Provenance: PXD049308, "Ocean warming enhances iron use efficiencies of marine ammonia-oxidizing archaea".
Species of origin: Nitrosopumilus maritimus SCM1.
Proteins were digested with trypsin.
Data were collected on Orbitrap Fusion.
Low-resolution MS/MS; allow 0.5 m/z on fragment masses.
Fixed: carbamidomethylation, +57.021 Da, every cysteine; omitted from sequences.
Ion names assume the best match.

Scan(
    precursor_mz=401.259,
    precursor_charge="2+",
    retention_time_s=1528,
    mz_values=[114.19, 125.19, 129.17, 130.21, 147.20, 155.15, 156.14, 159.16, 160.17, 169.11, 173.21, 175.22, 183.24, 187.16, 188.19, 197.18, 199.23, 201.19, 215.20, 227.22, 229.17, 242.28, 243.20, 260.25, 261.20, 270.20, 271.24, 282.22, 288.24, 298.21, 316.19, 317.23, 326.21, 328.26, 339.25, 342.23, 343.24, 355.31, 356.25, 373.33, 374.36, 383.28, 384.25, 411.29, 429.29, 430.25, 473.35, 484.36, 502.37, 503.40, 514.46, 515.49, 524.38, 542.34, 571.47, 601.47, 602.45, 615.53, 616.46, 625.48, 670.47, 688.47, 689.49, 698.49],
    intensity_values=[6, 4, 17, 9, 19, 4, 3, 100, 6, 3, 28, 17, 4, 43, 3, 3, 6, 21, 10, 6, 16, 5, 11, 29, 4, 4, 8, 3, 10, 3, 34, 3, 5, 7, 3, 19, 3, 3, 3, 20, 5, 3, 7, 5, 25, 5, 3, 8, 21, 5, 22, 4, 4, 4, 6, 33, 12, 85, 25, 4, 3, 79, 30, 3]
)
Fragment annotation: 129.17 is y1-H2O, 147.20 is y1, 173.21 is a2, 183.24 is b2-H2O, 201.19 is b2, 242.28 is y2-H2O, 243.20 is y2-NH3, 260.25 is y2, 282.22 is b3-H2O, 355.31 is y3-H2O, 356.25 is y3-NH3, 373.33 is y3, 374.36 is y3 isotope, 411.29 is b4-H2O, 429.29 is b4, 430.25 is b4 isotope, 484.36 is y4-H2O, 502.37 is y4, 503.40 is y4 isotope, 524.38 is b5-H2O, 542.34 is b5, 601.47 is y5, 602.45 is y5 isotope, 670.47 is y6-H2O, 688.47 is y6, 689.49 is y6 isotope
Shortlist:
1) LSVELLK (confidence 0.99)
Mods: none | Chemical formula: C37H68N8O11 | Backbone bonds with an ion: 6 of 6 | Protein match: Histidine kinase (Nmar_0189, A9A1W4) | Residues: 400-406 | Taxon: Nitrosopumilus maritimus | Neutral mass: 800.503 Da | Residues whose order the peaks leave open: none